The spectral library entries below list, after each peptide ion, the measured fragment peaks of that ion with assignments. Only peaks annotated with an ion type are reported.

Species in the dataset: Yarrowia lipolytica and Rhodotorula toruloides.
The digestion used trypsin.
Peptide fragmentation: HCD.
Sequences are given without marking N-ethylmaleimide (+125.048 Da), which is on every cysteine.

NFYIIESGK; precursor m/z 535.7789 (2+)
120.080=175 (immonium F),129.101=89 (y_1-H2O),130.085=70 (y_1-NH3),136.074=111 (immonium Y)
147.111=184 (y_1),204.133=25 (y_2),234.122=755 (a_2),249.158=37 (YI-CO internal)
262.117=191 (b_2),277.153=32 (YI internal),291.165=124 (y_3),402.197=38 (y_4-H2O)
408.154=28 (b_3-NH3),420.207=123 (y_4),425.180=190 (b_3),533.291=329 (y_5)
646.375=432 (y_6),809.437=1000 (y_7),956.503=33 (y_8)
Match probability: 0.99

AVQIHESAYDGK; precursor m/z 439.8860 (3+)
110.070=162 (immonium H),129.101=119 (y_1-H2O),130.086=72 (y_1-NH3),136.074=91 (immonium Y)
143.117=1000 (a_2),147.112=105 (y_1),171.112=209 (b_2),186.123=50 (y_2-H2O)
204.133=573 (y_2),214.154=185 (QI-CO internal),228.133=62 (VQ internal),242.148=46 (QI internal)
251.149=106 (IH internal),267.110=54 (HE internal),301.150=60 (y_3-H2O),319.160=271 (y_3)
379.209=61 (QIH internal),444.698=75 (y_8-H2O(2+)),453.700=387 (y_8(2+)),464.211=51 (y_4-H2O)
482.223=158 (y_4),510.240=125 (y_9(2+)),565.267=415 (y_10-H2O(2+)),565.759=518 (y_10-NH3(2+))
574.273=152 (y_10(2+)),622.283=48 (y_6-H2O),623.806=196 (y_11(2+)),640.293=150 (y_6)
769.336=248 (y_7),888.376=85 (y_8-H2O),906.394=356 (y_8),1019.479=42 (y_9)
Match probability: 0.99

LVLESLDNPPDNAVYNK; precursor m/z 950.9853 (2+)
129.101=18 (y_1-H2O),147.112=34 (y_1),185.164=110 (a_2),213.159=156 (b_2)
215.138=21 (LE-CO internal),243.133=75 (LE internal),261.155=80 (y_2),312.154=36 (LES-H2O internal)
326.243=75 (b_3),330.164=43 (LES internal),342.202=35 (VLE internal),424.218=180 (y_3)
455.283=48 (b_4),509.250=35 (y_9(2+)),523.287=47 (y_4),524.304=47 (b_5-H2O)
542.315=39 (b_5),627.405=27 (a_6),655.400=23 (b_6),708.362=81 (y_6)
770.433=54 (b_7),823.389=23 (y_7),867.447=30 (b_8-NH3),884.477=72 (b_8)
920.447=149 (y_8),999.491=27 (y_9-H2O),1000.470=65 (y_9-NH3),1017.500=1000 (y_9)
1114.522=35 (y_10-NH3),1131.544=153 (y_10),1229.537=24 (y_11-NH3),1246.568=197 (y_11)
1359.662=79 (y_12),1446.691=130 (y_13),1558.708=22 (y_14-NH3),1575.717=60 (y_14)
Match probability: 0.99

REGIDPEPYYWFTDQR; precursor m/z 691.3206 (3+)
120.080=62 (immonium F),136.075=446 (immonium Y),159.091=204 (immonium W),175.118=54 (y_1)
213.087=30 (DP internal),227.102=110 (PE internal),233.128=213 (PY-CO internal),261.123=138 (PY internal)
303.177=308 (y_2),322.153=33 (YW-CO internal),334.672=40 (b_6(2+)),350.147=51 (YW internal)
399.191=44 (b_7(2+)),424.186=70 (PYY internal),426.703=33 (y_6(2+)),447.719=135 (b_8(2+))
456.257=55 (b_4),508.235=34 (y_7(2+)),519.251=252 (y_4),529.251=41 (b_9(2+))
571.283=681 (b_5),610.782=95 (b_10(2+)),638.293=322 (y_9(2+)),666.320=598 (y_5)
668.336=103 (b_6),703.823=74 (b_11(2+)),769.383=95 (a_7),797.378=1000 (b_7)
852.398=697 (y_6),1015.461=566 (y_7),1029.498=59 (a_9),1057.492=380 (b_9)
1178.523=151 (y_8),1192.566=33 (a_10),1220.555=298 (b_10),1275.575=394 (y_9)
1406.634=45 (b_11)
Match probability: 0.99

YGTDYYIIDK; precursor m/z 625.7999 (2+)
129.102=79 (y_1-H2O),130.085=38 (y_1-NH3),136.075=1000 (immonium Y),147.111=144 (y_1)
193.096=149 (a_2),217.081=64 (TD internal),221.090=303 (b_2),262.139=253 (y_2)
277.154=38 (YI internal),375.223=212 (y_3),419.157=44 (b_4-H2O),437.167=85 (b_4)
442.161=61 (DYY internal),488.307=161 (y_4),506.750=52 (y_8-H2O(2+)),535.262=218 (y_9-H2O(2+))
600.230=41 (b_5),616.794=379 (precursor-H2O(2+)),651.368=235 (y_5),814.433=324 (y_6)
858.372=48 (b_7-H2O),929.458=291 (y_7),1030.507=365 (y_8),1069.517=143 (y_9-H2O)
1087.527=641 (y_9)
Match probability: 0.99